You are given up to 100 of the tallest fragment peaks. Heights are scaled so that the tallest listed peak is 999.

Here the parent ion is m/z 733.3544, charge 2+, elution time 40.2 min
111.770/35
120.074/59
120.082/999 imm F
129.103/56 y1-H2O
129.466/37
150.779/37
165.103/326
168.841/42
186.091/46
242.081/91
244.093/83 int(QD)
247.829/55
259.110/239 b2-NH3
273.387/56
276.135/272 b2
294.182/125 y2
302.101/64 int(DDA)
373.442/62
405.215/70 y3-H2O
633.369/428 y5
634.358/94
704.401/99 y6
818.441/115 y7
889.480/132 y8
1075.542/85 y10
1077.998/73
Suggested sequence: FQDDAANAPLEFK 99%
Modified residues: none
Elemental formula: C66H96N16O22
Error: +3.9 ppm
Cleavages seen: 7 of 12
From protein: Proline-rich protein PRCC (PRCC, Q92733)
Organism: Homo sapiens
Observed mass: 1464.694 Da
Residues whose order the peaks leave open: F1-Q2, D4-A5, P9-E11, F12-K13

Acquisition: Taxon: Homo sapiens. Fragmentation was carried out by HCD.